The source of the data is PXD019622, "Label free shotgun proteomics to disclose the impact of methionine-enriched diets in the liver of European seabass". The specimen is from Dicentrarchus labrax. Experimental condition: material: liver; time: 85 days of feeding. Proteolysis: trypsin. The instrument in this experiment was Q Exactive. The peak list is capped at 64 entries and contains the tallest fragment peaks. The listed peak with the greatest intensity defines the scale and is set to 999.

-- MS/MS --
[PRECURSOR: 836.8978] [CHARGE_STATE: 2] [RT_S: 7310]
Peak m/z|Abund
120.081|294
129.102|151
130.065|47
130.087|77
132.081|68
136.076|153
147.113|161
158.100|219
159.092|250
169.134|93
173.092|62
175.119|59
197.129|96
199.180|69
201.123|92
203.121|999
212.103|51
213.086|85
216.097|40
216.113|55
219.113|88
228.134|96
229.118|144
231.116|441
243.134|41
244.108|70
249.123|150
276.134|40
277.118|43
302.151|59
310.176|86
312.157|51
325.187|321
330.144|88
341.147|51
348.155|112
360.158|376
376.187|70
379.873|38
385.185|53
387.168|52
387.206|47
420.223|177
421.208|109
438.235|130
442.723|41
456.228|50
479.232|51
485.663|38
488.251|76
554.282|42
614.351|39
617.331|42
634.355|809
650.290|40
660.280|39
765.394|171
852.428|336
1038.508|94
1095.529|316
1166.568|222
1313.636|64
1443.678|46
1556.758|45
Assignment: MVEFAGWSMPVQYK
Estimated confidence: 0.99
PTMs: none; Mass error: +1.3 ppm; Matched intensity: 83%; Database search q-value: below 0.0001; Protein match: Aminomethyltransferase (amt, A0A8P4G6J8); Location: 126-139; Organism: Dicentrarchus labrax; Stretches of unproven order: M1-V2, P10-V11
Assignments: 120.081 [immonium F] | 129.102 [y(1)-H2O] | 130.087 [y(1)-NH3] | 136.076 [immonium Y] | 147.113 [y(1)] | 159.092 [immonium W] | 169.134 [internal-PV-CO] | 197.129 [internal-PV] | 201.123 [internal-VE-CO] | 203.121 [a(2)] | 216.113 [internal-GW-CO] | 219.113 [internal-FA] | 228.134 [internal-VQ] | 229.118 [internal-VE] | 231.116 [b(2)] | 244.108 [internal-GW] | 249.123 [internal-EF-CO] | 276.134 [internal-FAG] | 277.118 [internal-EF] | 310.176 [y(2)] | 325.187 [internal-PVQ] | 330.144 [internal-EFA-H2O] | 348.155 [internal-EFA] | 360.158 [b(3)] | 376.187 [internal-VEF] | 420.223 [y(3)-H2O] | 421.208 [y(3)-NH3] | 438.235 [y(3)] | 456.228 [internal-MPVQ] | 488.251 [internal-PVQY] | 617.331 [y(5)-NH3] | 634.355 [y(5)] | 765.394 [y(6)] | 852.428 [y(7)] | 1038.508 [y(8)] | 1095.529 [y(9)] | 1166.568 [y(10)] | 1313.636 [y(11)]